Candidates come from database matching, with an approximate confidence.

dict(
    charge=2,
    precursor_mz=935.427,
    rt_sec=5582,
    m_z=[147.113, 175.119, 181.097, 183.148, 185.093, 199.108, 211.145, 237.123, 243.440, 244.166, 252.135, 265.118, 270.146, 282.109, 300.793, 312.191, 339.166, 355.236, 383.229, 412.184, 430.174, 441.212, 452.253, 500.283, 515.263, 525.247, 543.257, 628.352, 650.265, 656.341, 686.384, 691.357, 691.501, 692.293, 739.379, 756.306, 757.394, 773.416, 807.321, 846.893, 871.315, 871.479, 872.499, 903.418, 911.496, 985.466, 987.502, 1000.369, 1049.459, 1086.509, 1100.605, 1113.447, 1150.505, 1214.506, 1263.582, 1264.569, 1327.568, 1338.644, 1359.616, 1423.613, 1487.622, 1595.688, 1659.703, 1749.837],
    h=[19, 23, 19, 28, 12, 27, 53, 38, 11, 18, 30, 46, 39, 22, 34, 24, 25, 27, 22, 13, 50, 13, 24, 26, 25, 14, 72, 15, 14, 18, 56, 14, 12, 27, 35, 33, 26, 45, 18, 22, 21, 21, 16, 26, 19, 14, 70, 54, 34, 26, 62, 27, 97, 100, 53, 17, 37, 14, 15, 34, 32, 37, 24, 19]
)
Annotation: y1 = 175.12; a2 = 183.15; b2 = 211.15; int(PTA-H2O) = 252.14; int(PTA) = 270.15; b3 = 312.19; a4 = 355.24; b4 = 383.23; int(PTAC(+57.02)) = 430.17; a5 = 515.26; b5-H2O = 525.25; b5 = 543.26; a6 = 628.35; b6 = 656.34; b7-H2O = 739.38; y6 = 756.31; b7 = 757.39; y7 = 871.32; parent-CH4SO++ = 903.42; y8 = 1000.37; y9-CH4SO = 1049.46; y9 = 1113.45; y10-CH4SO = 1150.51; y10 = 1214.51; y11-CH4SO = 1263.58; y11 = 1327.57; y12-CH4SO = 1423.61; y12 = 1487.62; y14 = 1659.70
Best hit: IPTAC(+57.02)ITIEDAEM(+15.99)M(+15.99)SR
ID confidence: very high
Chemical formula: C75H128N20O29S3 | Cleavages seen: 10 of 15 | Observed mass: 1868.839 Da

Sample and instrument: The sample was prepared from Rattus norvegicus. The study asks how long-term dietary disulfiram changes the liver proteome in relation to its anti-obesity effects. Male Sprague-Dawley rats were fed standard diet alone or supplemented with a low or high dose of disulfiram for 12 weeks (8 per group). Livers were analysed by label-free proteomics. The sample: strain: Sprague-Dawley; material: liver; treatment: disulfiram; dose: 100 mg/kg body weight; medium: standard diet; time: 12 weeks. Enzymatic digestion was performed using trypsin. The instrument was Q Exactive, and the fragmentation method was HCD.